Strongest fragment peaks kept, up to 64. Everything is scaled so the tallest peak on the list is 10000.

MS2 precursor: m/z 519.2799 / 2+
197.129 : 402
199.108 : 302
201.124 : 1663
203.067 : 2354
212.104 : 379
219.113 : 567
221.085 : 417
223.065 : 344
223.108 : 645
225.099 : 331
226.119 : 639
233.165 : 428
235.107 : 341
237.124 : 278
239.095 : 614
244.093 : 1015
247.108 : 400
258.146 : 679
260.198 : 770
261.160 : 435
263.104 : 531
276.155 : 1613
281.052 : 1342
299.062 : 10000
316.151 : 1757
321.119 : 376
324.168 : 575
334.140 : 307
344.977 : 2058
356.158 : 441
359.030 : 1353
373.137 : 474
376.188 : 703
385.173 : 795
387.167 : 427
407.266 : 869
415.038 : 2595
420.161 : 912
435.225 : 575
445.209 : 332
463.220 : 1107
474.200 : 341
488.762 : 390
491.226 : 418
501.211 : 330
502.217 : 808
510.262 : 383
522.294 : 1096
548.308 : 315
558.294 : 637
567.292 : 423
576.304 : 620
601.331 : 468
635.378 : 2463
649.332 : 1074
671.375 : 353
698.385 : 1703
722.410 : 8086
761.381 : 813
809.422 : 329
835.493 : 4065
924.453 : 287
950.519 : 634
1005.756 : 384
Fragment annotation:
ion	m/z
y2	260.198
y3	407.266
y4	522.294
y5	635.378
y6	722.410
y7	835.493
y8	950.519
b2	203.067
b3	316.151
b4-H2O	385.173
IDF internal	376.188
SIDF internal	463.220
Best hit: SDLSIDFIK, probability 99%
Share of listed intensity explained: 36%
Bond coverage: 7 of 8
Residues the ladder does not order: I8-K9

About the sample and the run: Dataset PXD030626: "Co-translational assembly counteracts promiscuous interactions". The sample was obtained from Saccharomyces cerevisiae. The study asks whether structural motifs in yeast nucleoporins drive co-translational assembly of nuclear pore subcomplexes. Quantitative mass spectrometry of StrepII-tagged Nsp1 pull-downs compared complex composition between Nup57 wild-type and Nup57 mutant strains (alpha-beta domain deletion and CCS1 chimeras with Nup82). Experimental condition: material: affinity pull-down eluate. Proteins were subjected to digestion with trypsin. Note that the instrument was Orbitrap Fusion Lumos. Where isotope peaks gave a fragment's charge, it was converted to its singly charged m/z.